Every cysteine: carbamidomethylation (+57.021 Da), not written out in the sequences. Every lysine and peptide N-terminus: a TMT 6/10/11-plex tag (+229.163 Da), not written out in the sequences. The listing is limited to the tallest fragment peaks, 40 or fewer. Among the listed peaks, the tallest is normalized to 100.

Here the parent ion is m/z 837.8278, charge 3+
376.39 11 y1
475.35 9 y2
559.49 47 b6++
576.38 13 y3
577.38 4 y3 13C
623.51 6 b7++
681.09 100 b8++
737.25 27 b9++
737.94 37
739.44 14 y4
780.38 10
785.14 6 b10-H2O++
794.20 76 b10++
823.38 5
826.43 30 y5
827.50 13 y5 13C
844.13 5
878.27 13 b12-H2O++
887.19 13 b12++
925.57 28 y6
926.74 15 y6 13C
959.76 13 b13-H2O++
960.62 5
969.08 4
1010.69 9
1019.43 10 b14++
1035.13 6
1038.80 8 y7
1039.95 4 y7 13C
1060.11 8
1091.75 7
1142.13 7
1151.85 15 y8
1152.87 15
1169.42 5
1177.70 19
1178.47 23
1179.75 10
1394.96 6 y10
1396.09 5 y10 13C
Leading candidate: TISNKDQDLIVSYTVK
Certainty: high, 99%
Elemental formula: C104[13C]12H194N23[15N]3O34; Explained intensity: 74%; Bonds covered: 10 of 15; Taxon: Paratrimastix pyriformis

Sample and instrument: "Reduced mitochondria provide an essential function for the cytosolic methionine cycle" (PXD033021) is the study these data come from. The biological material was derived from Paratrimastix pyriformis. Digestion: trypsin. Fragmentation by CID; spectra measured on Orbitrap Fusion. MS2 resolution: low (0.5 m/z tolerance).